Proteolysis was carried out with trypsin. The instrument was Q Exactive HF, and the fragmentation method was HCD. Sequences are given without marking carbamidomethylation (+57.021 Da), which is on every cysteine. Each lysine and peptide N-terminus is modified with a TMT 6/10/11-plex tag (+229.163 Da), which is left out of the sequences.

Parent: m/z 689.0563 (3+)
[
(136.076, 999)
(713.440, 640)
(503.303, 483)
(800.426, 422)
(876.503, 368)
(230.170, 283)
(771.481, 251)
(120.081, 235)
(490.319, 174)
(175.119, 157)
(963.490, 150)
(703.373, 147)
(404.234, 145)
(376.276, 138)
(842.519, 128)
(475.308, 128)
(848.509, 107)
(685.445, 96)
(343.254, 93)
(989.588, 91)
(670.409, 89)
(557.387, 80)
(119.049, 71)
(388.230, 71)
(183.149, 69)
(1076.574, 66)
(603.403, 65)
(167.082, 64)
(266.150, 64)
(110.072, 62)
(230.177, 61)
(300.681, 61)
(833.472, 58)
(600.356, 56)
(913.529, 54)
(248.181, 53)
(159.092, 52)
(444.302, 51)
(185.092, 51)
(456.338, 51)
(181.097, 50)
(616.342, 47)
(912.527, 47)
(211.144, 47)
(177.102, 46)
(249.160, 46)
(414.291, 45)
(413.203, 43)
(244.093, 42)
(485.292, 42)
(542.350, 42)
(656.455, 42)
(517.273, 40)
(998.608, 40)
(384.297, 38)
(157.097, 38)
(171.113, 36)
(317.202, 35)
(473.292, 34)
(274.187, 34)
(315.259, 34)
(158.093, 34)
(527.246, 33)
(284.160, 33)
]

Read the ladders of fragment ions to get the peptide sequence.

Charge 3+ and m/z 689.0563 put the neutral mass of the precursor at 2064.147 Da.

y ions, from the C-terminus, starting at water plus a proton (19.018):
y1 175.119: +156.101 = R
y2 274.187: +99.068 = V
y3 388.230: +114.043 = N
y4 517.273: +129.043 = E
y5 616.342: +99.069 = V
y6 703.373: +87.031 = S
y7 800.426: +97.053 = P
y8 963.490: +163.064 = Y
y9 1076.574: +113.084 = L/I
How far from the last y ion to MH+? 988.58 = an unresolved gap

Here is the b series, read from the N-terminus and starting from a proton (1.007):
b1 317.202: +316.195 = S with the terminal +229.16
b2 404.234: +87.032 = S
b3 503.303: +99.069 = V
b4 600.356: +97.053 = P
b5 713.440: +113.084 = L/I
b6 876.503: +163.063 = Y
b7 989.588: +113.085 = L/I

The matching peptide is SSVPLYLIYPSVENVR; 2064.146 Da is its calculated mass. Caveat: nothing in these steps tells L from I.

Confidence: 99%
Identified fragments:
| m/z | ion |
|---|---|
| 136.076 | imm. Y |
| 157.097 | internal PS-CO |
| 158.093 | y1-NH3 |
| 167.082 | internal PS-H2O |
| 175.119 | y1 |
| 183.149 | internal PL-CO |
| 185.092 | internal PS |
| 211.144 | internal PL |
| 230.170 | whole tag |
| 244.093 | internal EN |
| 266.150 | internal SVP-H2O |
| 274.187 | y2 |
| 284.160 | internal SVP |
| 317.202 | b1 |
| 388.230 | y3 |
| 404.234 | b2 |
| 413.203 | internal PSVE |
| 475.308 | a3 |
| 485.292 | b3-H2O |
| 503.303 | b3 |
| 517.273 | y4 |
| 527.246 | internal PSVEN |
| 600.356 | b4 |
| 616.342 | y5 |
| 685.445 | a5 |
| 703.373 | y6 |
| 713.440 | b5 |
| 800.426 | y7 |
| 848.509 | a6 |
| 876.503 | b6 |
| 963.490 | y8 |
| 989.588 | b7 |
| 1076.574 | y9 |
Further peaks fit a co-eluting peptide: LAQQYYLVYQEPIPTAQLVQR/4 at m/z 688.38, with b2 414.291, b3 542.350, b4 670.409, b5 833.472, y8 912.527